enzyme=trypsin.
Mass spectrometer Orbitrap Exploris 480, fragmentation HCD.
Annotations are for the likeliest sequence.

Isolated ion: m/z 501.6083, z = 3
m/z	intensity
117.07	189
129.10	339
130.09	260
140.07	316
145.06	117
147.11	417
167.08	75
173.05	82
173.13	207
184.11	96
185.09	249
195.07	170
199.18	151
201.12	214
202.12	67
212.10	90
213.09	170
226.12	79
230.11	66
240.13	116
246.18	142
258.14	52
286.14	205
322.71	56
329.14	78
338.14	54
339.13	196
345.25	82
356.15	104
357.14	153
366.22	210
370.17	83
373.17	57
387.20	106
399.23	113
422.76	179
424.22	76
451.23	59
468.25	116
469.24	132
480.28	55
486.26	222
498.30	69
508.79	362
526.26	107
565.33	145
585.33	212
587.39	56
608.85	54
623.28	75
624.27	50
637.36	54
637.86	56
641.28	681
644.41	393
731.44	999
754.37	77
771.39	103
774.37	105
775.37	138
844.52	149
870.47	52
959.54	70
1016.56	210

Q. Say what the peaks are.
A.
m/z 147.11: y1
m/z 246.18: y2
m/z 345.25: y3
m/z 173.13: y3 2+
m/z 587.39: y5
m/z 644.41: y6
m/z 322.71: y6 2+
m/z 731.44: y7
m/z 366.22: y7 2+
m/z 844.52: y8
m/z 422.76: y8 2+
m/z 959.54: y9
m/z 480.28: y9 2+
m/z 1016.56: y10
m/z 508.79: y10 2+
m/z 565.33: y11 2+
m/z 608.85: y12 2+
m/z 637.36: y13 2+
m/z 230.11: b2
m/z 129.10: y1-H2O
m/z 130.09: y1-NH3
m/z 212.10: b2-H2O
m/z 213.09: b2-NH3
m/z 356.15: b4-H2O
m/z 357.14: b4-NH3
m/z 469.24: b5-H2O
m/z 526.26: b6-H2O
m/z 641.28: b7-H2O
m/z 754.37: b8-H2O
m/z 202.12: a2
m/z 117.07: internal GS-CO
m/z 145.06: internal GS
m/z 173.05: internal GD
m/z 201.12: internal SL
m/z 240.13: internal GSL-H2O
m/z 258.14: internal GSL
m/z 286.14: internal LGD
m/z 373.17: internal SLGD
m/z 387.20: internal SGNK
m/z 399.23: internal GNKV
m/z 637.86: y13 2+ isotope

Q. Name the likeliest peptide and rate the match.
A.
1) QTGSLGDISGNKVVK (99%)

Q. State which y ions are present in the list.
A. y1, y2, y3, y5, y6, y7, y8, y9, y10, y11, y12 and y13.